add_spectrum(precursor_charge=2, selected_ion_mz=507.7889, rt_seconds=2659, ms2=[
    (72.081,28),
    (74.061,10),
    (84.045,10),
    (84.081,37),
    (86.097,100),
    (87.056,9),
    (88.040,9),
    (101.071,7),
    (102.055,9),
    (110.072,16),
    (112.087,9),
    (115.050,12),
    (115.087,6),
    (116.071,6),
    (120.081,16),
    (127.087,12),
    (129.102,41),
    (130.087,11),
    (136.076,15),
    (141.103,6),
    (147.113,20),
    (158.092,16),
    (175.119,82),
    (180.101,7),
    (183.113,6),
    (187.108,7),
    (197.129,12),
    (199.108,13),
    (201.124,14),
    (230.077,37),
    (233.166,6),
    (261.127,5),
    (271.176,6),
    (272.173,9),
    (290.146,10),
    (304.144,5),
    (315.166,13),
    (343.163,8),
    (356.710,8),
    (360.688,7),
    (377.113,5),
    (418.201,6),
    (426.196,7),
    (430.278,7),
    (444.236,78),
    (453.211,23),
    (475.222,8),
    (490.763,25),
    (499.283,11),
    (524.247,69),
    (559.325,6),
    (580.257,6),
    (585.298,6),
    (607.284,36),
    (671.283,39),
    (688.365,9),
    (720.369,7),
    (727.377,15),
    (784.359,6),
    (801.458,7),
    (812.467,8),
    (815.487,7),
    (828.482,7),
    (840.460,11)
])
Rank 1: (cam)-RLEEAALR
Reliability: 75%
Close rivals: none of these (prob. 25%)
Neutral mass: 1013.563 Da
Peaks accounted for: 84.045: imm(E-H2O); 86.097: imm(L/I); 102.055: imm(E); 112.087: imm(R-NH3); 158.092: y1-NH3; 175.119: y1; 271.176: y2-NH3; 430.278: y4; 499.283: p-NH3++; 559.325: y5; 585.298: b4; 688.365: y6; 727.377: b6; 801.458: y7; 812.467: a7; 840.460: b7

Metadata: The biological source of the sample is Homo sapiens. The protein sample was treated with trypsin for digestion. Instrument = Q Exactive HF; fragmentation = HCD.